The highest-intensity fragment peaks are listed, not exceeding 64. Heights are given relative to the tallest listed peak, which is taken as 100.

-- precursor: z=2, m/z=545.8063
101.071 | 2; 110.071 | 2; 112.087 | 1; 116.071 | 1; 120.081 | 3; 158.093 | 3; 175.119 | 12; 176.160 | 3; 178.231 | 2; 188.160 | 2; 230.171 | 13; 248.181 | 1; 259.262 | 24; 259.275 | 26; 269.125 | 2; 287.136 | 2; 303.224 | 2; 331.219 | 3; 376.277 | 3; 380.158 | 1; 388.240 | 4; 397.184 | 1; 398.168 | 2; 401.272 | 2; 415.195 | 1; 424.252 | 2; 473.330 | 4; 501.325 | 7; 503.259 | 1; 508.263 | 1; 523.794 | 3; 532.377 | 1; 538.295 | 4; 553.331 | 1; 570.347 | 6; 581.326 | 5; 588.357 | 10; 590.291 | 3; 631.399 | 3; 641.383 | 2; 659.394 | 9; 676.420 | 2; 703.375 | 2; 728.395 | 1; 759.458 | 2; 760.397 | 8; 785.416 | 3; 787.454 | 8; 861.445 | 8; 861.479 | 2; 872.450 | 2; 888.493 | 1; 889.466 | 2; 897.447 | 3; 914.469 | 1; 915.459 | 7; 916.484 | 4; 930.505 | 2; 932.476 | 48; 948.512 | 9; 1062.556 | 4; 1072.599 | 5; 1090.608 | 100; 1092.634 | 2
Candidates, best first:
  [+229.1629]-TGISAQER (confidence 99%)
Modifications: a TMT 6/10/11-plex tag on the N-terminus
Precursor error: -0.1 ppm
Backbone bonds with an ion: 7 of 7
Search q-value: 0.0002
From protein: Riboflavin biosynthesis protein RibBA (ribBA, P17620)
Measured neutral mass: 1089.598 Da
Order not fixed by the main ion series: none
Assigned peaks: Q immonium at 101.071, R-NH3 immonium at 112.087, y1-NH3 at 158.093, y1 at 175.119, cleaved tag at 230.171, y2-NH3 at 287.136, a1 at 303.224, b1 at 331.219, b2 at 388.240, y3-NH3 at 415.195, a3 at 473.330, b3 at 501.325, y4 at 503.259, b4-H2O at 570.347, b4 at 588.357, y5 at 590.291, a5 at 631.399, b5-H2O at 641.383, b5 at 659.394, y6 at 703.375, a6 at 759.458, y7 at 760.397, b6 at 787.454, parent at 1090.608

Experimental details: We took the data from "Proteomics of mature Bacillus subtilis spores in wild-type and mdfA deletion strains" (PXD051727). The material is from Bacillus subtilis PY79. The sample: strain: PY79; material: mature spores; extract: high pH reversed-phase peptide fraction; fraction: 2. Protease for the digest: trypsin. The data come from Orbitrap Fusion.